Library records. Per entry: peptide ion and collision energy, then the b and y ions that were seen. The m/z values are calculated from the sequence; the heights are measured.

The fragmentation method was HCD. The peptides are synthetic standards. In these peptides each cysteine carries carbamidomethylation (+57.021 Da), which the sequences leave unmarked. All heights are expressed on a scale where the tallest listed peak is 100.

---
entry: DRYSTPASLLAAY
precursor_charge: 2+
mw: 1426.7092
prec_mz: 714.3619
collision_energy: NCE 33
mass: [182.081, 253.118, 272.135, 324.155, 360.669, 396.188, 435.199, 437.239, 439.704, 496.246, 522.231, 552.788, 588.306, 623.278, 623.825, 791.368, 878.400, 991.484, 1104.568, 1175.605, 1246.643]
ab: [79, 51, 2, 7, 4, 8, 1, 3, 46, 50, 3, 27, 6, 25, 1, 14, 51, 100, 21, 17, 4]
ann: ["y1", "y2", "b2", "y3", "b6²⁺", "b7²⁺", "b3", "y4", "b8²⁺", "b9²⁺", "b4", "b10²⁺", "b11²⁺", "b5", "b12²⁺", "b7", "b8", "b9", "b10", "b11", "b12"]

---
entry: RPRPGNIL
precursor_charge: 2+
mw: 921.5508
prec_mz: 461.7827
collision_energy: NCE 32
mass: [132.102, 245.186, 254.161, 282.672, 339.693, 383.732, 396.235, 410.262, 513.303, 564.336, 669.404, 678.379, 766.457, 791.464]
ab: [25, 10, 25, 6, 43, 3, 22, 13, 20, 2, 12, 4, 100, 1]
ann: ["y1", "y2", "b2", "b5²⁺", "b6²⁺", "y7²⁺", "b7²⁺", "b3", "y5", "b5", "y6", "b6", "y7", "b7"]

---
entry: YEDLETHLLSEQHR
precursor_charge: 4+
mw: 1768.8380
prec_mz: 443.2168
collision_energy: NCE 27
mass: [175.119, 220.622, 293.113, 312.178, 328.659, 374.200, 385.201, 408.140, 417.214, 440.236, 441.743, 454.909, 493.251, 510.273, 560.797, 569.279, 625.318, 656.311, 681.860, 739.373, 769.395, 882.479]
ab: [16, 4, 21, 12, 9, 20, 10, 6, 4, 21, 13, 20, 30, 40, 59, 9, 100, 48, 27, 18, 27, 16]
ann: ["y1", "y3²⁺", "b2", "y2", "y5²⁺", "y9³⁺", "y6²⁺", "b3", "y10³⁺", "y3", "y7²⁺", "y11³⁺", "y12³⁺", "y8²⁺", "y9²⁺", "y4", "y10²⁺", "y5", "y11²⁺", "y12²⁺", "y6", "y7"]

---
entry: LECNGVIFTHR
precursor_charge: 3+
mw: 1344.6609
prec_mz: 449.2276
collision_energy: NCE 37
mass: [156.593, 175.119, 207.116, 243.134, 280.651, 312.178, 403.165, 413.226, 560.294, 574.229, 673.378, 772.446, 829.468, 943.511]
ab: [2, 79, 2, 13, 2, 23, 11, 55, 100, 10, 78, 11, 15, 11]
ann: ["y2²⁺", "y1", "y3²⁺", "b2", "y4²⁺", "y2", "b3", "y3", "y4", "b5", "y5", "y6", "y7", "y8"]

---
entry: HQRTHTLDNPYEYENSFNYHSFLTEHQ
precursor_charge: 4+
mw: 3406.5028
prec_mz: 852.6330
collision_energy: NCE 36
mass: [147.076, 266.125, 284.135, 330.670, 381.194, 413.178, 422.226, 437.736, 495.249, 514.226, 523.274, 552.271, 600.797, 627.310, 660.332, 682.329, 746.850, 755.341, 774.378, 828.382, 861.410, 874.464, 989.491, 998.469, 1103.534, 1161.532, 1492.693]
ab: [30, 29, 65, 18, 24, 10, 11, 13, 63, 24, 13, 100, 27, 8, 29, 11, 16, 6, 12, 6, 31, 9, 43, 20, 34, 9, 6]
ann: ["y1", "b2", "y2", "b5²⁺", "b6²⁺", "y3", "b3", "b7²⁺", "b8²⁺", "y4", "b4", "b9²⁺", "b10²⁺", "y5", "b5", "b11²⁺", "b12²⁺", "y12²⁺", "y6", "b13²⁺", "y7", "b7", "b8", "y8", "b9", "y9", "b12"]

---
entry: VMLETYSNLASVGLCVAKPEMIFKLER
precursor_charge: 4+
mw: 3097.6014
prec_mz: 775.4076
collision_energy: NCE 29
mass: [175.119, 231.116, 344.200, 468.770, 473.243, 581.818, 597.660, 630.683, 645.866, 659.694, 681.384, 683.373, 810.934, 842.447, 867.476, 895.986, 945.521, 989.037, 1024.555, 1162.629, 1181.635]
ab: [24, 100, 35, 7, 19, 15, 10, 9, 6, 7, 10, 16, 25, 8, 13, 56, 23, 44, 64, 29, 14]
ann: ["y1", "b2", "b3", "y7²⁺", "b4", "y9²⁺", "y15³⁺", "y16³⁺", "y10²⁺", "y17³⁺", "y11²⁺", "y18³⁺", "y13²⁺", "y22³⁺", "y14²⁺", "y15²⁺", "y16²⁺", "y17²⁺", "y18²⁺", "y9", "y21²⁺"]

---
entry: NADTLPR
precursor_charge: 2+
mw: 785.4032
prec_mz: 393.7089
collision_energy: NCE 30
mass: [175.119, 186.087, 272.172, 385.256, 486.303, 601.330, 672.367]
ab: [22, 38, 59, 21, 74, 100, 18]
ann: ["y1", "b2", "y2", "y3", "y4", "y5", "y6"]

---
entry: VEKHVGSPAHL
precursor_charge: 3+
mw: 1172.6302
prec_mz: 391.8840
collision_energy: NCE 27
mass: [132.102, 219.129, 229.118, 247.640, 269.161, 297.174, 325.685, 340.198, 340.690, 357.213, 369.201, 409.219, 417.727, 437.251, 453.246, 473.267, 494.272, 521.775, 524.283, 537.788, 581.304, 680.373, 737.394, 817.432, 905.484]
ab: [13, 7, 24, 10, 69, 6, 3, 8, 5, 8, 6, 100, 11, 55, 38, 41, 33, 10, 20, 94, 96, 49, 8, 27, 8]
ann: ["y1", "y4²⁺", "b2", "b4²⁺", "y2", "b5²⁺", "b6²⁺", "y3", "y7²⁺", "b3", "b7²⁺", "y8²⁺", "b8²⁺", "y4", "b9²⁺", "y9²⁺", "b4", "b10²⁺", "y5", "y10²⁺", "y6", "y7", "b7", "y8", "b9"]

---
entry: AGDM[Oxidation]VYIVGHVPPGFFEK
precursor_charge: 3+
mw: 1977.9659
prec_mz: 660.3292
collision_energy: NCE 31
mass: [129.066, 147.113, 244.093, 276.155, 362.687, 391.128, 411.213, 423.224, 490.197, 529.277, 530.250, 557.788, 570.292, 607.322, 627.314, 628.311, 653.260, 663.864, 705.348, 724.366, 745.396, 766.344, 794.930, 821.419, 865.412, 868.447, 920.488, 954.472, 1057.547, 1059.493, 1114.568, 1158.561, 1213.636]
ab: [5, 12, 16, 3, 2, 11, 20, 4, 5, 3, 9, 5, 9, 6, 4, 2, 3, 5, 1, 17, 20, 3, 11, 100, 2, 3, 10, 3, 2, 3, 4, 2, 3]
ann: ["b2", "y1", "b3", "y2", "y6²⁺", "b4", "y7²⁺", "y3", "b5", "y9²⁺", "b10²⁺", "y10²⁺", "y4", "y11²⁺", "y5", "b12²⁺", "b6", "y12²⁺", "b14²⁺", "y6", "y13²⁺", "b7", "y14²⁺", "y7", "b8", "y15²⁺", "y8", "y17²⁺", "y9", "b10", "y10", "b11", "y11"]

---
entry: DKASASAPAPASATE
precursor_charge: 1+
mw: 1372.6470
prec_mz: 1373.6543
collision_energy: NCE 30
mass: [473.235, 575.267, 631.305, 646.304, 728.357, 743.357, 799.394, 814.394, 901.426, 967.484, 1054.516, 1125.553, 1226.601, 1258.627]
ab: [5, 89, 31, 7, 5, 100, 49, 18, 6, 10, 8, 7, 7, 7]
ann: ["b5", "y6", "b7", "y7", "b8", "y8", "b9", "y9", "y10", "b11", "b12", "b13", "b14", "y14"]

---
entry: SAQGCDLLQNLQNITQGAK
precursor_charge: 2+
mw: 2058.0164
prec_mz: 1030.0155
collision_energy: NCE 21
mass: [147.113, 275.171, 287.135, 344.156, 403.230, 504.187, 504.278, 617.362, 619.214, 731.405, 732.298, 845.382, 858.441, 859.463, 886.952, 950.981, 972.547, 973.441, 986.499, 1086.590, 1087.484, 1200.568, 1214.649, 1327.733, 1328.626, 1440.817, 1442.669, 1555.753, 1656.801, 1772.896, 1784.860, 1912.918]
ab: [14, 51, 6, 5, 24, 11, 96, 18, 17, 53, 27, 50, 6, 65, 43, 87, 38, 37, 4, 87, 17, 31, 100, 56, 28, 17, 13, 58, 9, 10, 19, 7]
ann: ["y1", "y3", "b3", "b4", "y4", "b5", "y5", "y6", "b6", "y7", "b7", "b8", "y15²⁺", "y8", "y16²⁺", "y17²⁺", "y9", "b9", "y18²⁺", "y10", "b10", "b11", "y11", "y12", "b12", "y13", "b13", "b14", "b15", "y16", "b16", "b18"]